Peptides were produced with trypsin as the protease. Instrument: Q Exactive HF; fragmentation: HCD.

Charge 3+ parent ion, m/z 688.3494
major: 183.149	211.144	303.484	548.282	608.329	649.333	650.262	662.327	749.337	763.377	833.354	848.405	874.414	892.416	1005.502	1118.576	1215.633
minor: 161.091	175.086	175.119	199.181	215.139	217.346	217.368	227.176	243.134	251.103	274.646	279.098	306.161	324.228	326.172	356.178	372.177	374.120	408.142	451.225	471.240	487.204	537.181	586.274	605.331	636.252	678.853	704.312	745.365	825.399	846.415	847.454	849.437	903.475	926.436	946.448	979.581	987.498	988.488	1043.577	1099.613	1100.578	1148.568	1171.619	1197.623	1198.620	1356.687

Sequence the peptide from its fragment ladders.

Precursor m/z 688.3494, charge 3+, neutral mass 2062.026 Da.

For the y series, read from the C-terminus and start from water plus a proton (19.018):
y1 175.119: +156.101 = R
y3 451.225: +276.106 = a gap consistent with E + F
y4 548.282: +97.057 = P
y5 649.333: +101.051 = T
y6 763.377: +114.044 = N
y7 892.416: +129.039 = E
y8 1005.502: +113.086 = L/I
y9 1118.576: +113.074 = L/I
y10 1215.633: +97.057 = P
Intact peptide (MH+) less the final y ion: 847.40 = residues not identified by this step

From a start of one proton (1.007), the b ions read from the N-terminal end:
b2 279.098: +278.091 = a gap consistent with D + Y, or F + M, or M + M(+15.99)
b3 408.142: +129.044 = E
b4 537.181: +129.039 = E
b5 650.262: +113.081 = L/I
b6 749.337: +99.075 = V
b7 848.405: +99.068 = V
b? 1171.619: +323.214 = residues not identified by this step

That gives (278.091 Da)EELVVPLLENTP(276.106 Da)R; these steps do not settle the rest. Any L could be I.

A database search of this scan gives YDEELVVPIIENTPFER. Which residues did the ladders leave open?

278.091: YD, 278.090 by calculation
276.106: FE, 276.111 by calculation
The whole peptide comes to 2062.026 Da, against 2062.026 measured.

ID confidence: 99%
Peak annotations:
175.119 → y1
183.149 → internal-PI-CO
199.181 → internal-II-CO
211.144 → internal-PI
215.139 → internal-EL-CO
227.176 → internal-II
243.134 → internal-EL
251.103 → a2
274.646 → y4++
279.098 → b2
324.228 → internal-PII
372.177 → internal-EEL
374.120 → internal-DEE
408.142 → b3
451.225 → y3
487.204 → internal-DEEL
537.181 → b4
548.282 → y4
608.329 → y10++
649.333 → y5
650.262 → b5
745.365 → y6-H2O
749.337 → b6
763.377 → y6
848.405 → b7
874.414 → y7-H2O
892.416 → y7
987.498 → y8-H2O
988.488 → y8-NH3
1005.502 → y8
1100.578 → y9-H2O
1118.576 → y9
1171.619 → b10
1197.623 → y10-H2O
1198.620 → y10-NH3
1215.633 → y10